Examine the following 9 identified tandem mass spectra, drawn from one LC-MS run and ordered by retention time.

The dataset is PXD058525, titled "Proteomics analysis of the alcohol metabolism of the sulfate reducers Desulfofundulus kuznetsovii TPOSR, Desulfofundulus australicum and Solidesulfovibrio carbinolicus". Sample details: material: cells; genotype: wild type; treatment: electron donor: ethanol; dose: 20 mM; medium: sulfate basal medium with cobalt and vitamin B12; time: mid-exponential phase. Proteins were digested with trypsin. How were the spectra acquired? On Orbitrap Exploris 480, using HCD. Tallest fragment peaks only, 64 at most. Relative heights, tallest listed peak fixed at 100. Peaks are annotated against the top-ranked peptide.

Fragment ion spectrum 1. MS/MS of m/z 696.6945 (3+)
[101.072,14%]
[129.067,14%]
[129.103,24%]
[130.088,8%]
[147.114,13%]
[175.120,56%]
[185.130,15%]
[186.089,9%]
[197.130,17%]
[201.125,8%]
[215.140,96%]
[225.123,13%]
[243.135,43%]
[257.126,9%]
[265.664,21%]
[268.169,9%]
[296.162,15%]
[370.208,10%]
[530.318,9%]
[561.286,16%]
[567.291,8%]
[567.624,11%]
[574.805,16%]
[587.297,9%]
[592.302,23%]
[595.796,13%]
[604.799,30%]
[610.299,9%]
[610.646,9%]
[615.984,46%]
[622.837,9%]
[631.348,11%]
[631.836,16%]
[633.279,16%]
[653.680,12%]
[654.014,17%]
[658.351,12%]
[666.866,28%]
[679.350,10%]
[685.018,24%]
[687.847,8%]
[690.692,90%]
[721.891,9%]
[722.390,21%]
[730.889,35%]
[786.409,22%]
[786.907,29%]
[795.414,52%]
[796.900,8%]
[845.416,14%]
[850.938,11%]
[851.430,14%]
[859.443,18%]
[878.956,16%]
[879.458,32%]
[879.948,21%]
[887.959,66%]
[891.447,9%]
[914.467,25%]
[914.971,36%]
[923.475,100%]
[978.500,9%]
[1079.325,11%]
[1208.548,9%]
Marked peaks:
y1 175.120
y4 530.318
y4^2 265.664
y9^2 574.805
y10^2 631.348
y11^2 666.866
y12^2 730.889
y13^2 795.414
y14^2 859.443
y15^2 887.959
y16^2 923.475
y16^3 615.984
y17^3 653.680
b2 243.135
y10-17^2 622.837
y11-17^2 658.351
y12-18^2 721.891
y12-17^2 722.390
y13-18^2 786.409
y13-17^2 786.907
y14-17^2 850.938
y15-18^2 878.956
y16-18^2 914.467
y16-17^2 914.971
b2-18 225.123
b3-18 296.162
a2 215.140
precursor-18^3 690.692
int AG 129.067
int LA 185.130
int GQ 186.089
int AGQ 257.126
int LAGQ 370.208
imm. Q 101.072
y17^3 isotope 654.014
y15-18^2 isotope 879.458
Possible peptides:
- ELAGQEQALFAERDQARR | confident
Formula: C87H142N30O30 | Bond coverage: 11 of 17 | Neutral mass: 2087.062 Da

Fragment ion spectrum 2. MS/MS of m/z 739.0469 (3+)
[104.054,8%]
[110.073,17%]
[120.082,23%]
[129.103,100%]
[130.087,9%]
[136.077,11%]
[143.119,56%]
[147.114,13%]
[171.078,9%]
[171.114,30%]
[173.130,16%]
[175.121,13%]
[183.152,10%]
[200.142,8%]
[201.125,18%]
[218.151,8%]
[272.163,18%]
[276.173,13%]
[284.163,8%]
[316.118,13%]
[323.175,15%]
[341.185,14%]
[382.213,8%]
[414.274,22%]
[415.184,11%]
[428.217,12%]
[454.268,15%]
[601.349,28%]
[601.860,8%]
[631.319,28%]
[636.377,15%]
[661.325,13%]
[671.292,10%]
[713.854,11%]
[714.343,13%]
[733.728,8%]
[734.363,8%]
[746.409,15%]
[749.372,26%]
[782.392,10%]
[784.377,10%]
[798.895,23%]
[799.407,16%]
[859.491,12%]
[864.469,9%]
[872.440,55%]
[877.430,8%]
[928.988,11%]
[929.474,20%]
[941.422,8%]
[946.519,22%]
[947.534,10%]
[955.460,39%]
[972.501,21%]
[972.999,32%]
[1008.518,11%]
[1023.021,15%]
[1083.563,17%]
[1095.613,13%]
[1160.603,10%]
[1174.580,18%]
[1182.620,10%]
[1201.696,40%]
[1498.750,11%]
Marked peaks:
y1 147.114
y2 218.151
y7 746.409
y8 859.491
y9 946.519
y11 1160.603
b6 671.292
b7 784.377
y1-18 129.103
y1-17 130.087
y2-17 201.125
Possible peptides:
- QIEENGLAAEDVSLSDQVVAK | probable
Formula: C93H155N25O37 | Bond coverage: 8 of 20 | Neutral mass: 2214.119 Da

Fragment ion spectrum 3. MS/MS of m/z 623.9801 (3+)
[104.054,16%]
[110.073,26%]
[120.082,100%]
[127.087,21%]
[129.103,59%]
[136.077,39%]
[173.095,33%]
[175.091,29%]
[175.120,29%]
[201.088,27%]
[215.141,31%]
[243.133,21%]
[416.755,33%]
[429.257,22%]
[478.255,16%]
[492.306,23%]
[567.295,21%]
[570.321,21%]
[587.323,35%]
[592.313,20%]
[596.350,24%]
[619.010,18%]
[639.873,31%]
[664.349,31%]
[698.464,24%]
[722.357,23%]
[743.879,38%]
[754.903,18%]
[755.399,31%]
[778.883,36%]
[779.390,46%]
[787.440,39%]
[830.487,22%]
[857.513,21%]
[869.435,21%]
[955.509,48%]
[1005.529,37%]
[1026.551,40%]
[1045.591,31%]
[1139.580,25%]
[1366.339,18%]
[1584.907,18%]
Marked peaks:
y1 175.120
y4 492.306
y8 955.509
y8^2 478.255
y9 1026.551
y10^2 570.321
y12^2 664.349
y14^2 778.883
b2 201.088
a2 173.095
imm. M 104.054
imm. F 120.082
imm. Y 136.077
y14^2 isotope 779.390
Possible peptides:
- EAINDGMIAGYKDGFLR | probable
Formula: C82H128N22O26S | Bond coverage: 8 of 16 | Neutral mass: 1868.918 Da

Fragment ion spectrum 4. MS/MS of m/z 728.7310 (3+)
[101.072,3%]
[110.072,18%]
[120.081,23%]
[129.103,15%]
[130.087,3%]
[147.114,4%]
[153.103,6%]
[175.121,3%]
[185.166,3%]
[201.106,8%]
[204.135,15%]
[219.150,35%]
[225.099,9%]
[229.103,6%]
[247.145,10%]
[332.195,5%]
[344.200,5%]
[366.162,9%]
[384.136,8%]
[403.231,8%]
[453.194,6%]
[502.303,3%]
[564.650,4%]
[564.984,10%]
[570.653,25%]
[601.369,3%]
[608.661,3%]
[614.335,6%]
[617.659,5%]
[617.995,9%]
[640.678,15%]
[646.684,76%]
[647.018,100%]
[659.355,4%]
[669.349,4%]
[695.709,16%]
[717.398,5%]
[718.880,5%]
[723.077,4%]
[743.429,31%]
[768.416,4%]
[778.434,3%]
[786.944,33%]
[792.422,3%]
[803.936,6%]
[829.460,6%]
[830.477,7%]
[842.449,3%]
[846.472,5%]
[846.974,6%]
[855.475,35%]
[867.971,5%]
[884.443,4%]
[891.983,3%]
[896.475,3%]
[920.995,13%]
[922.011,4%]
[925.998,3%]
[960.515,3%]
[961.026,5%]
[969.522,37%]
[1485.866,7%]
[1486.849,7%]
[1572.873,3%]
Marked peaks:
y1 147.114
y2 204.135
y3 332.195
y4 403.231
y5 502.303
y6 601.369
y13^2 743.429
y14 1572.873
y14^2 786.944
y15^2 855.475
y16^2 920.995
y16^3 614.335
y17^2 969.522
y17^3 646.684
y18^3 695.709
b2 247.145
b3 344.200
y1-18 129.103
y1-17 130.087
y14-17^2 778.434
y15-18^2 846.472
y17-18^2 960.515
b12-18^2 718.880
a2 219.150
int PM-28 201.106
int HS 225.099
int PM 229.103
int PMH 366.162
int PMHS 453.194
imm. Q 101.072
imm. H 110.072
imm. F 120.081
y17^3 isotope 647.018
y15-18^2 isotope 846.974
Possible peptides:
- VFPMHSPFIERIEVVAQGK | confident
Formula: C101H158N26O26S | Bond coverage: 12 of 18 | Neutral mass: 2183.171 Da

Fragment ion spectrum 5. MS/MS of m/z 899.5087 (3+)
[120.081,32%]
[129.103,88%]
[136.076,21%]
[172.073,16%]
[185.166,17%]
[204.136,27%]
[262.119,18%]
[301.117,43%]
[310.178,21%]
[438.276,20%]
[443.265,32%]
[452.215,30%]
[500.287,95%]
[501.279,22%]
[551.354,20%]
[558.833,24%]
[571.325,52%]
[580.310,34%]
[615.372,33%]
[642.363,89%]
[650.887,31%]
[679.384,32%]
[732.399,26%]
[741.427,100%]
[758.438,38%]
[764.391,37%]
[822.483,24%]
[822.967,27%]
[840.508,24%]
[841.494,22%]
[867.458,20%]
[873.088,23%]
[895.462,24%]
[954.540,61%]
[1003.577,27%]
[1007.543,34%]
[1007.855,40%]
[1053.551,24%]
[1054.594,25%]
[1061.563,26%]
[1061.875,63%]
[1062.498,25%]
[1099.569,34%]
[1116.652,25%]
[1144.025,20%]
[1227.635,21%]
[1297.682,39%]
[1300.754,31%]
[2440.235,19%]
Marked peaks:
y2 204.136
y5 443.265
y6 500.287
y7 571.325
y8 642.363
y9 741.427
y10 840.508
y11 954.540
y14 1297.682
b7 679.384
b12 1116.652
b12^2 558.833
b13^2 615.372
b14^2 650.887
y1-18 129.103
b22-18^2 1054.594
int PGGLL 438.276
int PDPAA 452.215
Possible peptides:
- VKPDPAAPGGLLLAVDEVNVVAAGPAAGK | probable
Formula: C121H202N32O37 | Bond coverage: 13 of 28 | Neutral mass: 2695.504 Da

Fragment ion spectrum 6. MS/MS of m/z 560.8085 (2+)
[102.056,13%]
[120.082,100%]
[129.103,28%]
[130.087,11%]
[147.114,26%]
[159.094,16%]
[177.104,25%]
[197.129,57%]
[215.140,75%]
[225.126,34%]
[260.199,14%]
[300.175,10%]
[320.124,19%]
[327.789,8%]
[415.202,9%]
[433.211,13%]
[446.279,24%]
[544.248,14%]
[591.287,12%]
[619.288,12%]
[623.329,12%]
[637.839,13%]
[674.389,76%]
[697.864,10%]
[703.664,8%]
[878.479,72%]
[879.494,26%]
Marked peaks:
y1 147.114
y2 260.199
y3 446.279
y5 674.389
y7 878.479
y1-18 129.103
y1-17 130.087
b2-18 225.126
b5-18 544.248
a1 102.056
a2 215.140
int LW 300.175
int GFD 320.124
int DLW 415.202
int LGFD 433.211
imm. F 120.082
imm. W 159.094
Possible peptides:
- ELGFDLWLK | confident
Formula: C55H81N11O14 | Bond coverage: 5 of 8 | Neutral mass: 1119.602 Da

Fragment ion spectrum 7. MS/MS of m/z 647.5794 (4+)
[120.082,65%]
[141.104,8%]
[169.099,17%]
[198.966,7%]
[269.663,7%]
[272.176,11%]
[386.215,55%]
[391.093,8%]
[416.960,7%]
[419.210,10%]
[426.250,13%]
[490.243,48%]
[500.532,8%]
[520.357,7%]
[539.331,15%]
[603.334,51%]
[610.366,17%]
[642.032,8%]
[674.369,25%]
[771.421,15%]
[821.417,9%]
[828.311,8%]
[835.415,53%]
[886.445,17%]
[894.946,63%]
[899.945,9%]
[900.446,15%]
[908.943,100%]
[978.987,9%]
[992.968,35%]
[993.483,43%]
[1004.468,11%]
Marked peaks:
y2 272.176
y3 419.210
y4 490.243
y5 603.334
y6 674.369
y7 771.421
y7^2 386.215
b8 1004.468
b14^2 835.415
b15^2 908.943
y4-64 426.250
y5-64 539.331
b15-18^2 899.945
int PA-28 141.104
int PA 169.099
imm. F 120.082
b15-18^2 isotope 900.446
Possible peptides:
- EIDRLFDDTFRGFGFPALAM(+15.99)PR | probable
Formula: C118H175N31O33S | Bond coverage: 8 of 21 | Neutral mass: 2586.288 Da

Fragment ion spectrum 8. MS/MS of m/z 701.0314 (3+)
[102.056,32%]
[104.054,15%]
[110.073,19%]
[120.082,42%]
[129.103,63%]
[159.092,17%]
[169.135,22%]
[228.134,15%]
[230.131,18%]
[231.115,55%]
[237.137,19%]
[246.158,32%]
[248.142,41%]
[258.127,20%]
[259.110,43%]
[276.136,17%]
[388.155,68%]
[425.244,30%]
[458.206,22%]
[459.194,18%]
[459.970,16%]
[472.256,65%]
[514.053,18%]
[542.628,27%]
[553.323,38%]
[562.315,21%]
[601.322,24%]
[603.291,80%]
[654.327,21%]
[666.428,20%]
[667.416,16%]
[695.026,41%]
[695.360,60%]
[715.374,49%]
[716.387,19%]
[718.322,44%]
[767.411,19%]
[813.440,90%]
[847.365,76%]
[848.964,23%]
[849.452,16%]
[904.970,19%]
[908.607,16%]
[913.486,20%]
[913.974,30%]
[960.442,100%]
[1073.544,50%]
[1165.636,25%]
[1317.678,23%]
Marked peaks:
y2 246.158
y4 472.256
y5 603.291
y6 718.322
y7 847.365
y8 960.442
y9 1073.544
y10^2 601.322
y12^2 715.374
y14^2 813.440
y15^2 848.964
y16^2 913.486
b2 276.136
y16-17^2 904.970
b2-18 258.127
b2-17 259.110
b3-17 388.155
b4-18 458.206
b4-17 459.194
b6-18 654.327
b7-18 767.411
b10-18^2 562.315
a2 248.142
precursor-18^3 695.026
precursor-17^3 695.360
int PVLD 425.244
imm. E 102.056
imm. M 104.054
imm. F 120.082
Possible peptides:
- QFEAPVLDKLLEDMPEAR | confident
Formula: C93H149N23O30S | Bond coverage: 12 of 17 | Neutral mass: 2100.072 Da

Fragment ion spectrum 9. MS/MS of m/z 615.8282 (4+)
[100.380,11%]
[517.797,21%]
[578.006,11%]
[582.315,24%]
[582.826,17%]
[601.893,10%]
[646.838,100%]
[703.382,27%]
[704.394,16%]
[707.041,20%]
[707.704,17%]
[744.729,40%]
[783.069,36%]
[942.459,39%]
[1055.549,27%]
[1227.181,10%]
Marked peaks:
y9^2 517.797
y10^2 582.315
y11^2 646.838
y12^2 703.382
y18^3 707.041
y19^3 744.729
y20^3 783.069
b8 942.459
b9 1055.549
Possible peptides:
- LDLEREADLIEEVGRVYGLDR | probable
Formula: C106H174N30O37 | Bond coverage: 8 of 20 | Neutral mass: 2459.284 Da